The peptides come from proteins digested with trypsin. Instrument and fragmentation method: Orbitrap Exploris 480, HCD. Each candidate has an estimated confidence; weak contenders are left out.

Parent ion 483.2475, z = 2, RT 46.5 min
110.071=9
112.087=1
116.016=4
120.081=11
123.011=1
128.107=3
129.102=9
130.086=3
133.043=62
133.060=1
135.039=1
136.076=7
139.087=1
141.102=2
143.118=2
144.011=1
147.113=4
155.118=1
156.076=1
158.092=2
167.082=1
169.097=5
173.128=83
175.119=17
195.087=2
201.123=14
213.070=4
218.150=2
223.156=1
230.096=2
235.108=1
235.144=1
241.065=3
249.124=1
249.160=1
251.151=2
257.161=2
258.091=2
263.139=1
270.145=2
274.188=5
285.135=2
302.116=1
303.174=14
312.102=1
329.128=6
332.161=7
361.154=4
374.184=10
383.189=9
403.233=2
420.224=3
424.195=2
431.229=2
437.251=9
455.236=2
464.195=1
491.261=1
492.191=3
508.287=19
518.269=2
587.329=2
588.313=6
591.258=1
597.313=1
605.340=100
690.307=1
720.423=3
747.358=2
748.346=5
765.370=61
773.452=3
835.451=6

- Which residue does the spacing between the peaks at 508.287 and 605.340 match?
  The residue matching the gap of 97.053 is proline (P), residue mass 97.053.

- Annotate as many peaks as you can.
  175.119 y1, 274.188 y2, 437.251 y3, 508.287 y4, 605.340 y5, 303.174 y5^2, 765.370 y6, 383.189 y6^2, 201.123 b2, 361.154 b3, 158.092 y1-NH3, 257.161 y2-NH3, 420.224 y3-NH3, 491.261 y4-NH3, 588.313 y5-NH3, 748.346 y6-NH3, 173.128 a2, 141.102 int. PA-CO, 169.097 int. PA, 230.096 int. C(cam)P-CO, 235.108 int. AY, 235.144 int. YV-CO, 258.091 int. C(cam)P, 263.139 int. YV, 329.128 int. C(cam)PA, 332.161 int. PAY, 431.229 int. PAYV, 492.191 int. C(cam)PAY, 112.087 imm(R-NH3), 133.043 imm(C(cam)), 136.076 imm(Y)

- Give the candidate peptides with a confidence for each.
  1) SIC(cam)PAYVR, 99%

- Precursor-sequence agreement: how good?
  A theoretical m/z of 483.2473 puts the error at +0.4 ppm.

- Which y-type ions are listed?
  y1, y2, y3, y4, y5 and y6.

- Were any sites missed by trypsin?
  Zero.

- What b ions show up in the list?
  b2 and b3.